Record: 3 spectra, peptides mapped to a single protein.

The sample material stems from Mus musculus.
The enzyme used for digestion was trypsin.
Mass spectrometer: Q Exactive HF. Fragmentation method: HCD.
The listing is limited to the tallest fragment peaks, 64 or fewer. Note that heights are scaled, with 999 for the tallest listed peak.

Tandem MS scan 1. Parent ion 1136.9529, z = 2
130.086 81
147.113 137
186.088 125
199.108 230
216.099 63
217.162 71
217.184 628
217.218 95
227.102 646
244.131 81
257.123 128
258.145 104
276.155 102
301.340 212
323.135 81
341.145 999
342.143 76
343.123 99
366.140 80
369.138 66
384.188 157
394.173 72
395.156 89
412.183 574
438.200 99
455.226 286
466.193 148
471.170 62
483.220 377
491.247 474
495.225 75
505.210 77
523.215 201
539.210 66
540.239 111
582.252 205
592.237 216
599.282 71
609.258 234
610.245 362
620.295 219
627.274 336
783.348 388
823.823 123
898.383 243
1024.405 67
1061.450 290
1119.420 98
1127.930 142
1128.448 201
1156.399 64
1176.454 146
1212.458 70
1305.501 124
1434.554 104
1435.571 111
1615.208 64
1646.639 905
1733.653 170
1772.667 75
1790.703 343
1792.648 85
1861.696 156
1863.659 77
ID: PENAAGSPDEEDYDYESQEK
P(correct): 99%
Marked peaks: y1 147.113, y2 276.155, y4 491.247, y5 620.295, y6 783.348, y7 898.383, y8 1061.450, y9 1176.454, y10 1305.501, y11 1434.554, y13 1646.639, y13^2 823.823, y14 1733.653, y15 1790.703, y16 1861.696, b2 227.102, b3 341.145, b4 412.183, b5 483.220, b6 540.239, b7 627.274, b12 1212.458, y1-NH3 130.086, y2-H2O 258.145, y15-H2O 1772.667, b3-H2O 323.135, b4-H2O 394.173, b4-NH3 395.156, b5-NH3 466.193, b6-NH3 523.215, b7-H2O 609.258, b7-NH3 610.245, a2 199.108, a4 384.188, a5 455.226, a7 599.282, p-H2O^2 1127.930, p-NH3^2 1128.448, int. NA 186.088, int. SQ 216.099, int. NAA 257.123, int. PDEE 471.170

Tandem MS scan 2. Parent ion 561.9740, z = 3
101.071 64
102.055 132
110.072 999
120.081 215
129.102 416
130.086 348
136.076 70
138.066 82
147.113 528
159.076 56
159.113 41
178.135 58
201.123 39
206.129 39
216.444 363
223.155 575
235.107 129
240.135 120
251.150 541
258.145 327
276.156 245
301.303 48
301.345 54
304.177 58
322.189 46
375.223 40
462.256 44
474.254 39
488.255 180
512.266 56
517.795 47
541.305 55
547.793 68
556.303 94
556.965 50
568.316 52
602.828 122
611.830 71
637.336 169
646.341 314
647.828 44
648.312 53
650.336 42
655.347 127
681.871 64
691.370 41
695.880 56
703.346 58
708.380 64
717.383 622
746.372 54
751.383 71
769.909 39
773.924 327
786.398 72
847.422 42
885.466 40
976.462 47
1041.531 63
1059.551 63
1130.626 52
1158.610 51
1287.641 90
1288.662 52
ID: HLALNRDLTTSSVEK
P(correct): 99%
Marked peaks: y1 147.113, y2 276.156, y3 375.223, y4 462.256, y6 650.336, y7 751.383, y12^2 681.871, y13^2 717.383, y14^2 773.924, b2 251.150, b3 322.189, b9^2 517.795, b10^2 568.316, b11^2 611.830, b12^2 655.347, y1-H2O 129.102, y1-NH3 130.086, y2-H2O 258.145, y13-H2O^2 708.380, b3-H2O 304.177, b11-H2O^2 602.828, b12-H2O^2 646.341, b13-H2O^2 695.880, a2 223.155, imm(E) 102.055, imm(H) 110.072

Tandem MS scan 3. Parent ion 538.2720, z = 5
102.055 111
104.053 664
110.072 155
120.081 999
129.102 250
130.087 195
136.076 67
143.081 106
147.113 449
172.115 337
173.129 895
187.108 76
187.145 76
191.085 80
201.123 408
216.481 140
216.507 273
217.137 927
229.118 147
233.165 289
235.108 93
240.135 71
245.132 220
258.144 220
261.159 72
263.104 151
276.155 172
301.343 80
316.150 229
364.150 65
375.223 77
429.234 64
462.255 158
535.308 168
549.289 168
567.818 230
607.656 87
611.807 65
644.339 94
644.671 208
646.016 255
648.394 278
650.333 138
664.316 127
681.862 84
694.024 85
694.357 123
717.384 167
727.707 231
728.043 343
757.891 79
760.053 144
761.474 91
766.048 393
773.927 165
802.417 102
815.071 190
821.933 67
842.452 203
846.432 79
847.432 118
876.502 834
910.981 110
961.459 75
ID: MLFDTMQHHLALNRDLTTSSVEK
P(correct): 99%
Marked peaks: y1 147.113, y2 276.155, y3 375.223, y4 462.255, y5 549.289, y6 650.333, y12^2 681.862, y13^2 717.384, y14^2 773.927, y15^2 842.452, y16^2 910.981, y16^3 607.656, y18^3 694.024, y19^3 727.707, y20^3 766.048, y21^3 815.071, b2 245.132, y1-H2O 129.102, y1-NH3 130.087, y2-H2O 258.144, y8-NH3 847.432, a2 217.137, int. SV 187.108, int. DL-CO 201.123, int. DL 229.118, int. LF-CO 233.165, int. FD-CO 235.108, int. LF 261.159, int. FD 263.104, int. SVE 316.150, int. FDT 364.150, imm(E) 102.055, imm(M) 104.053, imm(H) 110.072, imm(F) 120.081, y18^3 iso1 694.357, y19^3 iso1 728.043

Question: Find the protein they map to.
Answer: Microtubule-associated protein 1B (Map1b, P14873).